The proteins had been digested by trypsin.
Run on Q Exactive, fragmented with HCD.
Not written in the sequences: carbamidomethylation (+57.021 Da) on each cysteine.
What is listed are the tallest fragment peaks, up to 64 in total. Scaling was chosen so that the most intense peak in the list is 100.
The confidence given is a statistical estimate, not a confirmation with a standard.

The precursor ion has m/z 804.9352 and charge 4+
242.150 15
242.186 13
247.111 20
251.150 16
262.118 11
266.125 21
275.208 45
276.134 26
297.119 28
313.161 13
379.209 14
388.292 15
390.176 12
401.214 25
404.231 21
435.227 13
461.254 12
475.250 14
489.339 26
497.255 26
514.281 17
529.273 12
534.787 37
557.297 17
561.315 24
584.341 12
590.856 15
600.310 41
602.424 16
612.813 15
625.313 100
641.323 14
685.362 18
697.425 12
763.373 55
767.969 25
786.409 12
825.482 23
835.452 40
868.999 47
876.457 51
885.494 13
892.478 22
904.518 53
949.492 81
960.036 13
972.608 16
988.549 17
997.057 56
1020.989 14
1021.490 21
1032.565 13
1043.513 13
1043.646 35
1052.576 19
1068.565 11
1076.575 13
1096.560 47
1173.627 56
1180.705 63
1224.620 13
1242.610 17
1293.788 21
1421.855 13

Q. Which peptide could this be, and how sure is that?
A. VM[+15.9949]IHQPLGGFQGQASDIQIHAQEILTIKK
Reliability: 99%

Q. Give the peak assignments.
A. int IQ at 242.150; int IK at 242.186; b2 at 247.111; int IH at 251.150; int GGF at 262.118; int HQ at 266.125; y2 at 275.208; int FQ at 276.134; b5 2+ at 313.161; int IHQ at 379.209; y3 at 388.292; int GGFQ at 390.176; b9 2+ at 475.250; y4 at 489.339; b4 at 497.255; b5-CH4SO at 561.315; y10 2+ at 590.856; int PLGGFQ at 600.310; y5 at 602.424; b11 2+ at 612.813; b5 at 625.313; b12 2+ at 641.323; y13 2+ at 767.969; y14 2+ at 825.482; b7 at 835.452; y15 2+ at 868.999; b9-CH4SO at 885.494; b8 at 892.478; y16 2+ at 904.518; b9 at 949.492; y17-NH3 2+ at 960.036; y8 at 972.608; y18-NH3 2+ at 988.549; y18 2+ at 997.057; b10-CH4SO at 1032.565; y9 at 1043.646; y19-NH3 2+ at 1052.576; a10 at 1068.565; b10 at 1096.560; y10 at 1180.705; b11 at 1224.620; b23-H2O 2+ at 1242.610; y11 at 1293.788; y12 at 1421.855

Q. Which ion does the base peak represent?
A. For m/z 625.313, the assignment is b5: the first 5 residues (VMIHQ), charge 1+.

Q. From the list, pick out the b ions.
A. b2, b4, b5, b7, b8, b9, b10, b11 and b12.

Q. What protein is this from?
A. ATP-dependent Clp protease proteolytic subunit (clpP, B6EHK3), residues 133 to 161.

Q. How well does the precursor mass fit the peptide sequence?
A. From the calculated m/z, 804.9354, an error of -0.3 ppm follows.